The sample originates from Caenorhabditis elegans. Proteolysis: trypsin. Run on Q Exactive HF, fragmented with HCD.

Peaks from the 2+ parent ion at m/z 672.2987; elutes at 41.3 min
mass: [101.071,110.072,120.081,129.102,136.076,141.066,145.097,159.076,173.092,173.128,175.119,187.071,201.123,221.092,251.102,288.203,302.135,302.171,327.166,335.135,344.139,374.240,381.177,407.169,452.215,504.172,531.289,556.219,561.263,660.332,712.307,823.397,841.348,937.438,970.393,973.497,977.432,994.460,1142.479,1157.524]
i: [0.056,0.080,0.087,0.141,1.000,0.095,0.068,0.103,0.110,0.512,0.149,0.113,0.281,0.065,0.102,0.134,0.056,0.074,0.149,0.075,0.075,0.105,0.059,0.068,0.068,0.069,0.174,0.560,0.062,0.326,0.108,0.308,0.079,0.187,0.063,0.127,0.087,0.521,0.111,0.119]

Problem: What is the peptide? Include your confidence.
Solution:
* ADYGNYENEIR, probability 0.99

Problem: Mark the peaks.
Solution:
- immonium Y, 136.076
- a2+, 159.076
- y1+, 175.119
- b2+, 187.071
- int YG, 221.092
- y2+, 288.203
- int YGN, 335.135
- b5-NH3+, 504.172
- y4+, 531.289
- y5+, 660.332
- y6+, 823.397
- y7+, 937.438
- y8-NH3+, 977.432
- y8+, 994.460
- y9+, 1157.524

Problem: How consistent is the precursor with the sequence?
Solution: +2.9 ppm, based on a calculated m/z of 672.2968.